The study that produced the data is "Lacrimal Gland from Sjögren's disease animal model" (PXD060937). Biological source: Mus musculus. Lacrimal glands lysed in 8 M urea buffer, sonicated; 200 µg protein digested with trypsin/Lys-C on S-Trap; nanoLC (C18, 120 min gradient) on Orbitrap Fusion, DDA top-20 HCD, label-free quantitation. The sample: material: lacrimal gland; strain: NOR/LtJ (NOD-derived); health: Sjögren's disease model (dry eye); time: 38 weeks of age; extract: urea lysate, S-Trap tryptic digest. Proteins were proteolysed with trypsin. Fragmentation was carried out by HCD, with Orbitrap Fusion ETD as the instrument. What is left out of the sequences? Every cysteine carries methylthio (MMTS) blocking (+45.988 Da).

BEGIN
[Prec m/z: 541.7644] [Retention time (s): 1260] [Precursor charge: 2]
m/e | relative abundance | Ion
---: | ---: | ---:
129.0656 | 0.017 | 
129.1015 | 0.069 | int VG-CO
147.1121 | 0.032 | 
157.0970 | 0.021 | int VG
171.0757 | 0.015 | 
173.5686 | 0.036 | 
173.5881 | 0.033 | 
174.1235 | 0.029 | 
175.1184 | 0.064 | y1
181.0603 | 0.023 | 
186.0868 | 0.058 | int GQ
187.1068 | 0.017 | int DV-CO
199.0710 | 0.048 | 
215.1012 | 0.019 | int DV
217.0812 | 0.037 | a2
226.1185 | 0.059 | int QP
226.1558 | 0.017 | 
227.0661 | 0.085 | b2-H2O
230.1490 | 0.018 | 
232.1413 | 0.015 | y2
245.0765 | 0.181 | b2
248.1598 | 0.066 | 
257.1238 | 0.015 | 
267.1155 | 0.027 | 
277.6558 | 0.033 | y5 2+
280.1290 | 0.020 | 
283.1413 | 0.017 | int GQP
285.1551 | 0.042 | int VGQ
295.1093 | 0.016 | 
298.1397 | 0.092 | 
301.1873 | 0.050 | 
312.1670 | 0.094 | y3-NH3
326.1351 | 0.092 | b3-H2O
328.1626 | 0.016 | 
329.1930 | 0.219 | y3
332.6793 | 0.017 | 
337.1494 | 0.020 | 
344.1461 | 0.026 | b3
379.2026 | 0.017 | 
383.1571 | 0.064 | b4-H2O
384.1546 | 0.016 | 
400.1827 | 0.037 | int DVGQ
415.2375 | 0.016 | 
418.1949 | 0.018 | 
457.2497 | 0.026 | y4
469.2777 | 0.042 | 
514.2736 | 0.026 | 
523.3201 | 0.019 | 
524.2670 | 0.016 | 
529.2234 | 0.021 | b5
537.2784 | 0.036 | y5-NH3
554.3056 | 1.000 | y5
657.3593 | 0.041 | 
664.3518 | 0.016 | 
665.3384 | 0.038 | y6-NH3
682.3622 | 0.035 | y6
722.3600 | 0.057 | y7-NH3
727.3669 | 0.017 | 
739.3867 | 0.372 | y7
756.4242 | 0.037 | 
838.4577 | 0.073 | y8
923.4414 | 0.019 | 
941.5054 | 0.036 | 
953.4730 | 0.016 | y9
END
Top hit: EDVGQPQPGR (prob. 0.99)
Chemical formula: C44H71N15O17
Calculated monoisotopic mass: 1081.5152 Da
Precursor error: -0.9 ppm
Matched intensity: 76%
Bonds covered: 9 of 9
Precursor neutral mass: 1081.514 Da
Residues whose order the peaks leave open: none